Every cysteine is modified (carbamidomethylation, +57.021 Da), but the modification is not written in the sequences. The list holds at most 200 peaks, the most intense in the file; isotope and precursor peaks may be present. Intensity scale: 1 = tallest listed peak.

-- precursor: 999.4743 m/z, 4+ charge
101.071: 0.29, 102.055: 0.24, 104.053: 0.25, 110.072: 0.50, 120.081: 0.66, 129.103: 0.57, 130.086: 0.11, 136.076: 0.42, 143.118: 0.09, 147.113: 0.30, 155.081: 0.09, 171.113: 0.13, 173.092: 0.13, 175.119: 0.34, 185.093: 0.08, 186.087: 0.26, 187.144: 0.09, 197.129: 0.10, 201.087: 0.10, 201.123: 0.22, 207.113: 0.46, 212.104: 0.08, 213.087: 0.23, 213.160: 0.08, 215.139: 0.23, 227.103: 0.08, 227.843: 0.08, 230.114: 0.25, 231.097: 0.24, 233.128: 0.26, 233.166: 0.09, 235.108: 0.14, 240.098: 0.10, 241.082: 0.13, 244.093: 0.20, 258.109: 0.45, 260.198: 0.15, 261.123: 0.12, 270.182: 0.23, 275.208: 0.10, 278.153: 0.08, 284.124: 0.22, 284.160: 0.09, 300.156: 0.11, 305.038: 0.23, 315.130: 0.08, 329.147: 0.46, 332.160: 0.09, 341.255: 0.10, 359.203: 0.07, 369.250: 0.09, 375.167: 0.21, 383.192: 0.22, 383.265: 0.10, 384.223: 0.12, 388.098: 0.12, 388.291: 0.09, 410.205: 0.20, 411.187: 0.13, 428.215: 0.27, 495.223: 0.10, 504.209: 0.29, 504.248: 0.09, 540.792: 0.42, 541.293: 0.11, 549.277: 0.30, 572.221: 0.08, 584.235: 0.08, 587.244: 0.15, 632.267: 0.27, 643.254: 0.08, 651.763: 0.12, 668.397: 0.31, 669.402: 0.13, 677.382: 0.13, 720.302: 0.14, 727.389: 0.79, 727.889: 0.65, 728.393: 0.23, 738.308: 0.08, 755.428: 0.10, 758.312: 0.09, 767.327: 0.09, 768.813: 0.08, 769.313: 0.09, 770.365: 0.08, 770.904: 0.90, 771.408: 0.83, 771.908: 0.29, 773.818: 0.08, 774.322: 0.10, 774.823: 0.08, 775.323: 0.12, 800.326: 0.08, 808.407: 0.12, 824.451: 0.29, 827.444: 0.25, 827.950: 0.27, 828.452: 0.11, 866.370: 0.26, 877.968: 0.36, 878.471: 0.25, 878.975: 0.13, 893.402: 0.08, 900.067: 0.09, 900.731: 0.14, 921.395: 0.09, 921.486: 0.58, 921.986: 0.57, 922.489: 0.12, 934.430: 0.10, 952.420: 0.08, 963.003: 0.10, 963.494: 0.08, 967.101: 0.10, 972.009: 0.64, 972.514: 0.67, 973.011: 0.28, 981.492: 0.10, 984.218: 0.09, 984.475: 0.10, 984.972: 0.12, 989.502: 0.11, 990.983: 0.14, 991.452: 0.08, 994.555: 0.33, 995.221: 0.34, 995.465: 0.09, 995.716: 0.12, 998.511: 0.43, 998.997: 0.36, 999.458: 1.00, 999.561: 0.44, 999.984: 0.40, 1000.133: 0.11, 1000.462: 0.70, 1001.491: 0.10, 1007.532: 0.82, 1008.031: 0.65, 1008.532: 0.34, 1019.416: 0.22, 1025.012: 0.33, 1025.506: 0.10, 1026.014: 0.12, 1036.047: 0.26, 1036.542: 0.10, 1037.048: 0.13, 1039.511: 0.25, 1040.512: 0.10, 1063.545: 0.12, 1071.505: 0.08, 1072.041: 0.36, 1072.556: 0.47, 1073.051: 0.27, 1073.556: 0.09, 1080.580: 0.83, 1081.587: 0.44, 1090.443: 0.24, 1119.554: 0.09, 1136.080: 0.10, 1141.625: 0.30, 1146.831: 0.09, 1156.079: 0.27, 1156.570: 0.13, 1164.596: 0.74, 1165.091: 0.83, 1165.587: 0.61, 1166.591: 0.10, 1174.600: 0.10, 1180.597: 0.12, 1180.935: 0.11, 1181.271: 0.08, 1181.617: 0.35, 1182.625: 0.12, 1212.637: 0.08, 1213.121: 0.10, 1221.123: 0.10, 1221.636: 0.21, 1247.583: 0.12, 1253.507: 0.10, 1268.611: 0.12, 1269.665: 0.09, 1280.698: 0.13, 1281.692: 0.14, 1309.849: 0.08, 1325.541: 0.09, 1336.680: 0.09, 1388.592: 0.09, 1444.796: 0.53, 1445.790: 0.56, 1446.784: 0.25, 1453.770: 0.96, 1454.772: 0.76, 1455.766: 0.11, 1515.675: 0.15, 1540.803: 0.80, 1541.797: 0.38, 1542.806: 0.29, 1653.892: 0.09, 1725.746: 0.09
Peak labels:
y1	147.11
y2	275.21
y3	388.29
y6	677.38
y7	824.45
y9	994.56
y10	1141.63
y14	1453.77
y14^2	727.39
y15	1540.80
y15^2	770.90
y16	1653.89
y16^2	827.44
y17^2	877.97
y18^2	921.49
y19^2	972.01
y20^2	1007.53
y21^2	1072.04
y22^2	1136.08
y23^2	1164.60
y24^2	1221.12
b2	235.11
b3	332.16
b4	495.22
b6	738.31
b7	866.37
b12	1253.51
y1-18	129.10
y1-17	130.09
y19-18^2	963.00
y21-17^2	1063.55
y23-17^2	1156.08
b6-18	720.30
a2	207.11
p-17^4	995.22
internal LG-28	143.12
internal AT-18	155.08
internal LG	171.11
internal AT	173.09
internal SP	185.09
internal GQ	186.09
internal TI-28	187.14
internal TI-18	197.13
internal EA	201.09
internal IS	201.12
internal TE-18	213.09
internal TI	215.14
internal EQ-28	230.11
internal TE	231.10
internal PY-28	233.13
internal EQ-18	240.10
internal NE	244.09
internal EQ	258.11
internal PY	261.12
internal ELG	300.16
internal GQE	315.13
internal QEA	329.15
internal PYN	375.17
internal ELGQ	428.22
internal PYNE	504.21
internal PYNEQ	632.27
imm(Q)	101.07
imm(E)	102.06
imm(F)	120.08
imm(Y)	136.08
y14^2 M+1	727.89
y14^2 M+2	728.39
y15^2 M+1	771.41
y15^2 M+2	771.91
y16^2 M+1	827.95
y16^2 M+2	828.45
y17^2 M+1	878.47
y17^2 M+2	878.98
y18^2 M+1	921.99
y18^2 M+2	922.49
y19^2 M+1	972.51
y19^2 M+2	973.01
p-17^4 M+1	995.47
p-17^4 M+2	995.72
y20^2 M+1	1008.03
y20^2 M+2	1008.53
y23-17^2 M+1	1156.57
y23^2 M+1	1165.09
y23^2 M+2	1165.59
y14 M+1	1454.77
y14 M+2	1455.77
y15 M+1	1541.80
y15 M+2	1542.81
Candidate: SFPYNEQSGGGEATELGQEATSTISPSGAFGLFSSDLKK [firm]
PTMs: none
Chemical formula: C174H264N44O64
Calculated monoisotopic mass: 3993.8756 Da
Precursor error: -1.9 ppm
Intensity explained: 58%
Backbone bonds with an ion: 24 of 38
Species: Homo sapiens
Precursor neutral mass: 3993.868 Da

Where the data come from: The biological material was derived from Homo sapiens. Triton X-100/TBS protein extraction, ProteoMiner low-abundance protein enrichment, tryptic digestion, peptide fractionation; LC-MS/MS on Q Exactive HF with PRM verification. The sample: material: kidney tissue; method: LC-MS/MS, Q Exactive HF. Fragmented using HCD.